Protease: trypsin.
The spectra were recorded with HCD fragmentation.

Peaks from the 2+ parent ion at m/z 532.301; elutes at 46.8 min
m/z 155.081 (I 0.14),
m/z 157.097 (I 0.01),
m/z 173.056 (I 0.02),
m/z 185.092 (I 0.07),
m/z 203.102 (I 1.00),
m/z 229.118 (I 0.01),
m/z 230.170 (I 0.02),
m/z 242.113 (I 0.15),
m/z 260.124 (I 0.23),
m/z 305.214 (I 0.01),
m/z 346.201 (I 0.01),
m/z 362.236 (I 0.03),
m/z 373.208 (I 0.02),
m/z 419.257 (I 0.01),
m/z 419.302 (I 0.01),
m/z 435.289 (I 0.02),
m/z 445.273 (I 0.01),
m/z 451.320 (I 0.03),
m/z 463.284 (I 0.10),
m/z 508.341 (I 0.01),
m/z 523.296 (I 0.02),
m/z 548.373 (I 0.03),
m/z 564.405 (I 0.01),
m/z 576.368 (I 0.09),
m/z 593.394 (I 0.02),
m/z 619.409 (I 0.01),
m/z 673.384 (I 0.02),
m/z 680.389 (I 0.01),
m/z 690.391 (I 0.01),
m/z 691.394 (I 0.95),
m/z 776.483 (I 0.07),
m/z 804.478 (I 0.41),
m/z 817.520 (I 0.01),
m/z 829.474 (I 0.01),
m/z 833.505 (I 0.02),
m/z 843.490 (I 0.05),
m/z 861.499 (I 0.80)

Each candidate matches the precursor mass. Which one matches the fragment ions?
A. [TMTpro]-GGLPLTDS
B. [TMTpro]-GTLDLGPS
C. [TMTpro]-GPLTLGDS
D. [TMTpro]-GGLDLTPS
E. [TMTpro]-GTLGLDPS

B, [TMTpro]-GTLDLGPS. Looking at matched b and y ions, we get 2 for A, 9 for B, 1 for C, 4 for D and 5 for E.

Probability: 99%
Fragment ions:
155.081 → int GP
185.092 → y2-H2O
203.102 → y2
229.118 → int LD
242.113 → y3-H2O
260.124 → y3
305.214 → intact tag
362.236 → b1
373.208 → y4
435.289 → a2
445.273 → b2-H2O
463.284 → b2
523.296 → precursor-H2O++
548.373 → a3
576.368 → b3
673.384 → b4-H2O
691.394 → b4
776.483 → a5
804.478 → b5
833.505 → a6
843.490 → b6-H2O
861.499 → b6